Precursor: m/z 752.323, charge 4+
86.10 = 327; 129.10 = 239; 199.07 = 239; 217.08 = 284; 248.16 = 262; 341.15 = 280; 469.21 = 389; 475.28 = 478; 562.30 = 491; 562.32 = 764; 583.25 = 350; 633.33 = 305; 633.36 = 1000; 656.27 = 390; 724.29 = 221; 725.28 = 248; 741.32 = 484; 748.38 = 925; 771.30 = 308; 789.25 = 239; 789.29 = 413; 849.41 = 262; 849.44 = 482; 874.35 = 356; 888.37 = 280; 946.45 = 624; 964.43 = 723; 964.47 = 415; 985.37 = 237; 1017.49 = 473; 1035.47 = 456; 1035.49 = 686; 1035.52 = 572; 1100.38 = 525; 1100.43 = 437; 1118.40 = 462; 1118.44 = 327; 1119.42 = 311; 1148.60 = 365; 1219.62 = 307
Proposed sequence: EDEKGDDVDDPENQNSALADTDASGGLTK [high]
PTMs: none
Elemental formula: C119H188N34O57
Calculated monoisotopic mass: 3005.2858 Da
Intensity explained: 63%
Peaks accounted for: 86.10 Imm-L/I, 217.08 a2, 248.16 y2, 341.15 PEN internal, 469.21 PENQ internal, 475.28 y5, 562.32 y6, 583.25 PENQN internal, 633.36 y7, 656.27 b6-H2O, 748.38 y8, 789.29 b7, 849.44 y9, 888.37 b8, 946.45 y10-H2O, 964.47 y10, 985.37 b9-H2O, 1017.49 y11-H2O, 1035.49 y11, 1100.43 b10-H2O, 1118.40 b10, 1148.60 y12, 1219.62 y13

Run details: Sample organism: Homo sapiens. Experimental condition: material: induced pluripotent stem cells; strain: 32R1-P32. Peptides were produced with trypsin as the protease. The mass spectrometer was TripleTOF 5600.